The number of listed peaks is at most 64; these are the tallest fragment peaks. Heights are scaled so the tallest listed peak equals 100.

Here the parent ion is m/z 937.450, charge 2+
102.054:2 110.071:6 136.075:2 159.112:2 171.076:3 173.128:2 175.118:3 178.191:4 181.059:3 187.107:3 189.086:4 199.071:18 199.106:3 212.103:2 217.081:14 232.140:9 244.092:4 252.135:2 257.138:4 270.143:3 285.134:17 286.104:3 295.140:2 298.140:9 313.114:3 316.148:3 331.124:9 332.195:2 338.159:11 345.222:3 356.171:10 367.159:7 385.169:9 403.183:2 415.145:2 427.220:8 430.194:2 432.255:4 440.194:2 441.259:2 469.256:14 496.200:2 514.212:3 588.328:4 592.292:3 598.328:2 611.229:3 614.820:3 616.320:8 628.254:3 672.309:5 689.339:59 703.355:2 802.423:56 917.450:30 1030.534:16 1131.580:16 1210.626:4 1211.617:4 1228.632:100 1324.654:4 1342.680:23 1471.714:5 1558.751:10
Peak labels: 102.054 [a1], 159.112 [int. SV-CO], 175.118 [y1], 187.107 [int. SV], 189.086 [a2], 199.071 [b2-H2O], 199.106 [int. PT], 212.103 [int. NP], 217.081 [b2], 232.140 [y2], 244.092 [int. EN], 298.140 [b3-H2O], 313.114 [int. SEN-H2O], 316.148 [b3], 331.124 [int. SEN], 345.222 [y3], 385.169 [b4-H2O], 403.183 [b4], 427.220 [int. PTLD], 430.194 [int. VSEN], 432.255 [y4], 514.212 [b5-H2O], 592.292 [y5], 614.820 [y11 2+], 628.254 [b6-H2O], 672.309 [y6-NH3], 689.339 [y6], 802.423 [y7], 917.450 [y8], 1030.534 [y9], 1131.580 [y10], 1210.626 [y11-H2O], 1211.617 [y11-NH3], 1228.632 [y11], 1324.654 [y12-H2O], 1342.680 [y12], 1471.714 [y13], 1558.751 [y14]
Ranking:
  ESVSENPTLDLPC[+57.0215]SIGR (99%)
PTMs: carbamidomethylation on C13
Molecular formula: C77H128N22O30S
Calculated mass: 1872.8887 Da
Matched intensity: 79%
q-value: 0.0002
Precursor neutral mass: 1872.885 Da
Order taken from the database: E1-S2

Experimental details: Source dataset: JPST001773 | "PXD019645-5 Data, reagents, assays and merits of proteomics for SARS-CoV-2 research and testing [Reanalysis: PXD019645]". Deep-scale proteomes of cell line models used in SARS-CoV-2 research (Calu-3, Caco-2, ACE2-transfected A549, Vero E6) and proteome changes upon viral infection of Vero E6 cells, reanalysed here. Enzyme used for proteolysis: trypsin. Acquisition instrument: Orbitrap Fusion Lumos.